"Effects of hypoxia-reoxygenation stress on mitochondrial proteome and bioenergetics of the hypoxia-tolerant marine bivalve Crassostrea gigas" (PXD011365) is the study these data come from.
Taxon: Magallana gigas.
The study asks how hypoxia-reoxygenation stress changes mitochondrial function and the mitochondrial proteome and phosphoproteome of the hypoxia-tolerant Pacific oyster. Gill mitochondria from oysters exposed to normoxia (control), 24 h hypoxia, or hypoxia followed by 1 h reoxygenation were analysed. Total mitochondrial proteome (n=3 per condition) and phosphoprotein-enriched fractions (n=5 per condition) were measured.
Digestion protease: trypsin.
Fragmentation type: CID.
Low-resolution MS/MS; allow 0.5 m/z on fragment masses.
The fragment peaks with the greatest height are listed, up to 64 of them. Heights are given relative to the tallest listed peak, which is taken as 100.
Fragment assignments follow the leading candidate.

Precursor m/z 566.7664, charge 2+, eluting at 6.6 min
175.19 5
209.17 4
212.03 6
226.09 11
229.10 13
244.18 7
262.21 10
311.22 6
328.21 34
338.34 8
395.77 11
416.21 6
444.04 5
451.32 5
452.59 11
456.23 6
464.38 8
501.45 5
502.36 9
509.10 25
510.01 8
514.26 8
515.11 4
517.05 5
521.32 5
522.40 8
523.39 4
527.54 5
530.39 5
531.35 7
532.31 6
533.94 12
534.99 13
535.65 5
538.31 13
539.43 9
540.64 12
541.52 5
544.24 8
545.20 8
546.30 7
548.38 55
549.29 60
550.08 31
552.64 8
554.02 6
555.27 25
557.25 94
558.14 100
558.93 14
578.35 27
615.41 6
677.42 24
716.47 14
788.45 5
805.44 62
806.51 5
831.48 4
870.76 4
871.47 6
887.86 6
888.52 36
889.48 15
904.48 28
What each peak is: prec-H2O 2+ = 558.14, y7 = 805.44, b3 = 328.21, y8 = 904.48, y5 = 578.35, b5 = 555.27, y6 = 677.42, b2 = 229.10, b5-NH3 = 538.31, y2 = 262.21, y4 = 464.38, y2-H2O = 244.18, b3-NH3 = 311.22, b4 = 456.23, b2-NH3 = 212.03, b8 = 871.47, y7 13C = 806.51, y7-NH3 = 788.45, y1 = 175.19
Leading candidate: NNVQVNSDSR
Match confidence: 90%
Calculated monoisotopic mass: 1131.5269 Da
Precursor error: -7.6 ppm
Matched intensity: 39%
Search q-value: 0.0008
Neutral mass: 1131.518 Da
Stretches of unproven order: S7-D8